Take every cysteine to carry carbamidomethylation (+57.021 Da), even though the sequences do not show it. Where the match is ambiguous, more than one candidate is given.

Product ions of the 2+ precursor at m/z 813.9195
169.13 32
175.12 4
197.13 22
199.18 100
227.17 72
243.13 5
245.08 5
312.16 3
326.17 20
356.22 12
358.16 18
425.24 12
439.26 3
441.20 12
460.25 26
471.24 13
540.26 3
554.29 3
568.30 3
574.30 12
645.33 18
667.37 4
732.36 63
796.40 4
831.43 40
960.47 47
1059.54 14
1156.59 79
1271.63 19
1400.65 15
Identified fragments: y1 = 175.12, y4 = 460.25, y5 = 574.30, y6 = 645.33, y7 = 732.36, y8 = 831.43, y9 = 960.47, y10 = 1059.54, y11 = 1156.59, y12 = 1271.63, y13 = 1400.65, b2 = 227.17, b3 = 356.22, b4 = 471.24, b5 = 568.30, b6 = 667.37, b7 = 796.40, a2 = 199.18, int. PV-CO = 169.13, int. PV = 197.13, int. LE = 243.13, int. ED = 245.08, int. DPV = 312.16, int. PVE = 326.17, int. LED = 358.16, int. PVEV = 425.24, int. EDPV = 441.20
Best match: LLEDPVEVSANPSTR
Assignment confidence: 99%
Runners-up: none close
Formula: C69H115N19O26; Intensity explained: 99%; Bonds covered: 11 of 14; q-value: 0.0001; Species: Escherichia coli; Observed mass: 1625.824 Da

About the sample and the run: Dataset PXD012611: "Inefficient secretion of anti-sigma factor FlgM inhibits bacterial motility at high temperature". Sample source (organism): Escherichia coli. Sample details: run type: fraction series; material: cells; pool: peptides of all growth temperatures (37°C and 42°C); extract: high pH reversed-phase peptide fraction. The peptides come from proteins digested with trypsin. The instrument used was Q Exactive.